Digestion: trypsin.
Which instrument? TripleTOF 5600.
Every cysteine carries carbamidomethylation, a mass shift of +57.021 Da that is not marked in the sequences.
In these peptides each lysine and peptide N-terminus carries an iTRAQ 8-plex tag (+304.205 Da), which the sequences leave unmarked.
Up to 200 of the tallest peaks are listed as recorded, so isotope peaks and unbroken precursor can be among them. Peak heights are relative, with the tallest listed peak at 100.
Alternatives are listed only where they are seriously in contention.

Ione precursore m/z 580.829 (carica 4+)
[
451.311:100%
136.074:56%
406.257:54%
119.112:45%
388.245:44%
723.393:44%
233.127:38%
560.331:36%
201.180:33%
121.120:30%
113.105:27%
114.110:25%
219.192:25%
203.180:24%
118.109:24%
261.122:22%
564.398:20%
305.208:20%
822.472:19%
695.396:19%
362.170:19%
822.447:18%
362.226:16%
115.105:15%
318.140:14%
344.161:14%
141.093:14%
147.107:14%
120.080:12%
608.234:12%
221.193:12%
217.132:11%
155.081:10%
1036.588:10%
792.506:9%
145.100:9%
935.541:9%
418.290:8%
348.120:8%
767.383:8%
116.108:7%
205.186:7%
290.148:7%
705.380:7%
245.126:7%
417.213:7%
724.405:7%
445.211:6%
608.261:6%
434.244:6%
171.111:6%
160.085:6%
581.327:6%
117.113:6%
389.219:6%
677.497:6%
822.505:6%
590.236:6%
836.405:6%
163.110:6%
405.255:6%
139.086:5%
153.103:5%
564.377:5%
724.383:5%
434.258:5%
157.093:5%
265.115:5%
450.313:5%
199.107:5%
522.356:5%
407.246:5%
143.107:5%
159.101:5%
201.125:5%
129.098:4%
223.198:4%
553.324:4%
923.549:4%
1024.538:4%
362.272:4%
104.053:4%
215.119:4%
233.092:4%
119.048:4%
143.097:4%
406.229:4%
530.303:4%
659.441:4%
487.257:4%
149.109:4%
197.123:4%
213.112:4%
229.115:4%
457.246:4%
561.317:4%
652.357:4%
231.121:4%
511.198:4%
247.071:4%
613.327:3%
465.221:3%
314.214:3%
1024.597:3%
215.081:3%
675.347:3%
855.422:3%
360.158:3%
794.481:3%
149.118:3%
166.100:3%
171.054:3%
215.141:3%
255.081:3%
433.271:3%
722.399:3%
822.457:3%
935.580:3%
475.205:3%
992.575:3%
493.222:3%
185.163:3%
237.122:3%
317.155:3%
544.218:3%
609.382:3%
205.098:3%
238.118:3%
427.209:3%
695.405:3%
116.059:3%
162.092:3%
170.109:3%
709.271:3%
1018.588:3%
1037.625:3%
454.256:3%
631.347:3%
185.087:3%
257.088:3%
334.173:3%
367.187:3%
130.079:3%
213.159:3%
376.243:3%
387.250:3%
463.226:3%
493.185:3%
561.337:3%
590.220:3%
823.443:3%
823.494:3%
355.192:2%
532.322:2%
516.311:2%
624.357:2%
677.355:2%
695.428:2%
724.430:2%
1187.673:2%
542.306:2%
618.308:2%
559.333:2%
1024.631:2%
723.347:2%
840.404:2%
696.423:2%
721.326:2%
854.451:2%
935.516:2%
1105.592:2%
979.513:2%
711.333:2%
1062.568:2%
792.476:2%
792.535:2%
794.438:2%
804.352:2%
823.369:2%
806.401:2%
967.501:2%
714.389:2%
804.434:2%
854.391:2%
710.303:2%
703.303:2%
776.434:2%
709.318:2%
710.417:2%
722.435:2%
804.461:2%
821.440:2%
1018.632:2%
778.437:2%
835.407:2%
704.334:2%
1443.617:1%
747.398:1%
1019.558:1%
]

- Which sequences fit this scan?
  TPGYVITPYTMDLLK
Posterior probability: 99%
Also possible: -

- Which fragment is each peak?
  y1 +K at 451.311, y2 +L at 564.398, y4 +DL at 792.506, y5 +M at 923.549, y6 +T at 1024.597, b1 +T at 406.257, b3 +PG at 560.331, b4 +Y at 723.393, b5 +V at 822.457, b6 +I at 935.541, b7 +T at 1036.588, y4-NH3^2 at 388.245, b4-H2O at 705.380, b5-H2O at 804.461, b7-H2O at 1018.588, a4 at 695.396, int PGY at 318.140, int TPY-H2O at 344.161, int TMD at 348.120, int MDL at 360.158, int TPY at 362.170, int PGYV at 417.213, int PYTMD at 608.234, immonium M at 104.053, immonium Y at 136.074, reporter at 113.105, reporter at 114.110, reporter at 115.105, reporter at 116.108, reporter at 117.113, reporter at 118.109, reporter at 119.112, reporter at 121.120, b3 13C at 561.337
Probably mixed in: EFADSLGVPFLETSAK (4+, m/z 580.58): y3 at 609.382, b3 at 652.357, b4 at 767.383, b6 at 967.501